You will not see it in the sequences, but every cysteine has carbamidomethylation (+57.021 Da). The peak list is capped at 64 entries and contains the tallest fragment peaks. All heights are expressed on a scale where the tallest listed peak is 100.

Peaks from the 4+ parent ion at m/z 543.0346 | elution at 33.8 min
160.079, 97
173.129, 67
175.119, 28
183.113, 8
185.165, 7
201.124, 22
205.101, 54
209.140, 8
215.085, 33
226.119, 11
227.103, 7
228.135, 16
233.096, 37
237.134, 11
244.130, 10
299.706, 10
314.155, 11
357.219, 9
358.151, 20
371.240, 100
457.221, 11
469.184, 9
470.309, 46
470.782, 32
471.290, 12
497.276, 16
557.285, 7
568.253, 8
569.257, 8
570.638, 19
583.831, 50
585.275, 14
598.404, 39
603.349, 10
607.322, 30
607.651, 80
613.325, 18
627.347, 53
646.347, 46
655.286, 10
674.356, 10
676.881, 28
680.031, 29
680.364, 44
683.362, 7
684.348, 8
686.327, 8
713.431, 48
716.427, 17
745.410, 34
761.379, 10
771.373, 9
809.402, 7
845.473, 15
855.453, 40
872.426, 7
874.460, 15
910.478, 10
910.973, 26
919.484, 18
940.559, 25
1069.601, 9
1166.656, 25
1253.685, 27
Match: MTVQGYHVSPEGGLDKVPVR
Assignment confidence: very strong, 99%
Alternatives: n/a
Modifications: none
Monoisotopic mass: 2168.1048 Da
Error: +2.1 ppm
Intensity explained: 75%
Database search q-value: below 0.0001
Taxon: Photorhabdus laumondii
Measured neutral mass: 2168.109 Da
Identified fragments:
160.079, 97 "?"
173.129, 67 "internal TV-28"
175.119, 28 "y1"
183.113, 8 "internal TV-18"
185.165, 7 "?"
201.124, 22 "internal TV"
205.101, 54 "a2"
209.140, 8 "internal HV-28"
215.085, 33 "b2-18"
226.119, 11 "?"
227.103, 7 "internal PE"
228.135, 16 "internal VQ"
233.096, 37 "b2"
237.134, 11 "internal HV"
244.130, 10 "internal DK"
299.706, 10 "y5(2+)"
314.155, 11 "b3-18"
357.219, 9 "y6(2+)"
358.151, 20 "internal GYH"
371.240, 100 "y3"
457.221, 11 "internal GYHV"
469.184, 9 "?"
470.309, 46 "y4"
470.782, 32 "y9(2+)"
471.290, 12 "y9(2+) iso1"
497.276, 16 "y14(3+)"
557.285, 7 "?"
568.253, 8 "?"
569.257, 8 "internal PEGGLD"
570.638, 19 "y16(3+)"
583.831, 50 "y11(2+)"
585.275, 14 "?"
598.404, 39 "y5"
603.349, 10 "?"
607.322, 30 "?"
607.651, 80 "?"
613.325, 18 "y17(3+)"
627.347, 53 "y12(2+)"
646.347, 46 "y18(3+)"
655.286, 10 "?"
674.356, 10 "?"
676.881, 28 "y13(2+)"
680.031, 29 "y19(3+)"
680.364, 44 "y19(3+) iso1"
683.362, 7 "?"
684.348, 8 "?"
686.327, 8 "?"
713.431, 48 "y6"
716.427, 17 "?"
745.410, 34 "y14(2+)"
761.379, 10 "?"
771.373, 9 "?"
809.402, 7 "?"
845.473, 15 "?"
855.453, 40 "y16(2+)"
872.426, 7 "?"
874.460, 15 "?"
910.478, 10 "y17-18(2+)"
910.973, 26 "y17-17(2+)"
919.484, 18 "y17(2+)"
940.559, 25 "y9"
1069.601, 9 "y10"
1166.656, 25 "y11"
1253.685, 27 "y12"

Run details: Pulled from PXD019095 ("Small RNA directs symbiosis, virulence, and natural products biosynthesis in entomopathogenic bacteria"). Source organism: Photorhabdus laumondii. Protein digestion was performed with trypsin. MS instrument: Q Exactive.